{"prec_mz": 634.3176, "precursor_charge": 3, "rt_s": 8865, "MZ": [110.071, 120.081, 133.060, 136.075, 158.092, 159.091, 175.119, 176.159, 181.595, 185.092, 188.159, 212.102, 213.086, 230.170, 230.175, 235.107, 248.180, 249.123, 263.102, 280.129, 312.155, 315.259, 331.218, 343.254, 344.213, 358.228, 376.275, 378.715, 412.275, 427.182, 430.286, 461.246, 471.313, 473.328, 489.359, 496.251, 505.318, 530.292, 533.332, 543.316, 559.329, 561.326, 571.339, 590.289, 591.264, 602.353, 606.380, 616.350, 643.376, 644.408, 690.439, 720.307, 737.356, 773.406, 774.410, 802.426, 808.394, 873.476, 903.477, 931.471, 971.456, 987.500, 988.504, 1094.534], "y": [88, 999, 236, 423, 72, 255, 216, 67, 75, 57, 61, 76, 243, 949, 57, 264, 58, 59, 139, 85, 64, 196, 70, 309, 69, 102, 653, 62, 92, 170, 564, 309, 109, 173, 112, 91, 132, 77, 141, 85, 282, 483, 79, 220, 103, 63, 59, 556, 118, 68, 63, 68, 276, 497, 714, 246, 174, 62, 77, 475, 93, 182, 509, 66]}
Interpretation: [TMT6plex]-TLNGWEYAFEGTAGR (secure)
Formula: C83[13C]4H126N21[15N]O26; Calculated mass: 1899.9318 Da; Backbone bonds with an ion: 7 of 14; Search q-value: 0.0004; From protein: Transmembrane 4 L6 family member 18 (A0A8D0P2R4); Position in protein: 123-137; Organism: Sus scrofa; Observed mass: 1899.931 Da; Residues the ladder does not order: L2-E6, G11-G14
Explained peaks: 120.08 -> imm F; 230.17 -> cleaved tag; 136.08 -> imm Y; 461.25 -> y5; 737.36 -> y7; 159.09 -> imm W; 590.29 -> y6; 175.12 -> y1; 808.39 -> y8; 971.46 -> y9; 158.09 -> y1-NH3; 331.22 -> b1

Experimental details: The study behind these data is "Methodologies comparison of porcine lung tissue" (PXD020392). The origin of the sample is Sus scrofa domesticus. Conditions of this sample: material: lung tissue; tmt mix: control and hydrogen sulfide inhalation lung samples; fraction: fraction 4. Digestion protease: trypsin. MS2 spectra: HCD, acquired on Orbitrap Fusion Lumos.